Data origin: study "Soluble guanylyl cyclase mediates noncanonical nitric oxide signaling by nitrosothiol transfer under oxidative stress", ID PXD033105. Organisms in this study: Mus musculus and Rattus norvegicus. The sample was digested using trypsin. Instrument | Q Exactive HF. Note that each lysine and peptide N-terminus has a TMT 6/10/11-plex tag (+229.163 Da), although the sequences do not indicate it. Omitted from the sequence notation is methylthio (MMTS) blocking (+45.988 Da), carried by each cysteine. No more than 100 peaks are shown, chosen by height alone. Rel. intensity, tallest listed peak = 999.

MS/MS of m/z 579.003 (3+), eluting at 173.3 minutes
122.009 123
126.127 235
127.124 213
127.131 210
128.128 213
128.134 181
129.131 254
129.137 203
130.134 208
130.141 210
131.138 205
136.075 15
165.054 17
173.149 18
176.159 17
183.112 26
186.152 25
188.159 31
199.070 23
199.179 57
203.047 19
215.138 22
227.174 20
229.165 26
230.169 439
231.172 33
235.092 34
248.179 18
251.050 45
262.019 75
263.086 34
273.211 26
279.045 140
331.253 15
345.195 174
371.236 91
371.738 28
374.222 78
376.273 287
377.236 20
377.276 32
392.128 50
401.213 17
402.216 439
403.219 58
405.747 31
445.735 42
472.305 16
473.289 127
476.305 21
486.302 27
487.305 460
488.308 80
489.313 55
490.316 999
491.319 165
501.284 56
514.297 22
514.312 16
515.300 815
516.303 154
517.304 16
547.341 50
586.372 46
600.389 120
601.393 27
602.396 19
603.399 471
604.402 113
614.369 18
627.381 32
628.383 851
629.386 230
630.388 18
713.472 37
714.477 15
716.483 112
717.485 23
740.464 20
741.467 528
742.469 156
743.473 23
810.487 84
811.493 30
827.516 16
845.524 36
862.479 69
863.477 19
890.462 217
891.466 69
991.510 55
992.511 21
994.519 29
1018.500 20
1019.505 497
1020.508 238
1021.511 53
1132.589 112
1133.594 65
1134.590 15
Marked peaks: 376.273 y1, 490.316 y2, 603.399 y3, 716.483 y4, 845.524 y5, 994.519 y6, 345.195 b1, 402.216 b2, 515.300 b3, 628.383 b4, 741.467 b5, 890.462 b6, 1019.505 b7, 1132.589 b8, 472.305 y2-H2O, 473.289 y2-NH3, 586.372 y3-NH3, 827.516 y5-H2O, 374.222 a2, 487.305 a3, 600.389 a4, 713.472 a5, 991.510 a7, 199.179 internal-II-CO, 227.174 internal-II, 235.092 internal-LC-CO, 251.050 internal-CE-CO, 263.086 internal-LC, 279.045 internal-CE, 392.128 internal-LCE, 230.169 intact tag, 126.127 tag reporter, 127.124 tag reporter, 127.131 tag reporter, 128.128 tag reporter, 128.134 tag reporter, 129.131 tag reporter, 129.137 tag reporter, 130.134 tag reporter, 130.141 tag reporter, 131.138 tag reporter, 231.172 intact tag isotope, 377.276 y1 isotope, 403.219 b2 isotope, 488.308 a3 isotope, 489.313 a3 2nd isotope, 491.319 y2 isotope, 516.303 b3 isotope, 517.304 b3 2nd isotope, 601.393 a4 isotope, 602.396 a4 2nd isotope, 604.402 y3 isotope, 629.386 b4 isotope, 630.388 b4 2nd isotope, 714.477 a5 isotope, 717.485 y4 isotope, 742.469 b5 isotope, 743.473 b5 2nd isotope, 891.466 b6 isotope, 992.511 a7 isotope, 1020.508 b7 isotope, 1021.511 b7 2nd isotope, 1133.594 b8 isotope, 1134.590 b8 2nd isotope
Ranked matches:
  DGIILCELINK (fairly confident)
Formula: C71[13C]8H137N15[15N]2O21S2
Theoretical neutral mass: 1733.9825 Da
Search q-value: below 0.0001